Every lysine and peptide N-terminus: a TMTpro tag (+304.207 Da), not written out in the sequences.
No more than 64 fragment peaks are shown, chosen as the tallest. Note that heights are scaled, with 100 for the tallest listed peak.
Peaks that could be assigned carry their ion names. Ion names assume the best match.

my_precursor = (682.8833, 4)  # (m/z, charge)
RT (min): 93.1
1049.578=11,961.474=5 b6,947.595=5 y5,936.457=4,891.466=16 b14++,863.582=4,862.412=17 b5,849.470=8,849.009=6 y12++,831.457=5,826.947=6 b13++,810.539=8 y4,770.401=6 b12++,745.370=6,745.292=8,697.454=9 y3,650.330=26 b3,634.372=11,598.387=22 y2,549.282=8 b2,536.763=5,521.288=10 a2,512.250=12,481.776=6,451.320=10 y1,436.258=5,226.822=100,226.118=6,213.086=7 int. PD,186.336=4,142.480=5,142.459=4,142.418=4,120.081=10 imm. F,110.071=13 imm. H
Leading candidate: DETPDVAGISHLLEHLVFK (near certain, 99%)
Modifications: only the fixed ones; Elemental formula: C112[13C]14H200N26[15N]4O36; Calculated monoisotopic mass: 2727.5093 Da; Precursor error: -1.9 ppm; Explained intensity: 47%; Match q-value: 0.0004; Neutral mass: 2727.504 Da

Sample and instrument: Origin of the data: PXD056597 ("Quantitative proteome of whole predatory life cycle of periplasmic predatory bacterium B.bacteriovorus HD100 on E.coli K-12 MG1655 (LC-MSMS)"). organism=Bdellovibrio bacteriovorus HD100. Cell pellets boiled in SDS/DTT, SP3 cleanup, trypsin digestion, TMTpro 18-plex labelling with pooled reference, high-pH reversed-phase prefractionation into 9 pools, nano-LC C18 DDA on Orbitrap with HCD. Conditions of this sample: strain: HD100 and K-12 MG1655; material: cell pellet; genotype: wild type; medium: Ca/HEPES buffer. Digestion: trypsin. Spectra were acquired on Orbitrap Fusion Lumos.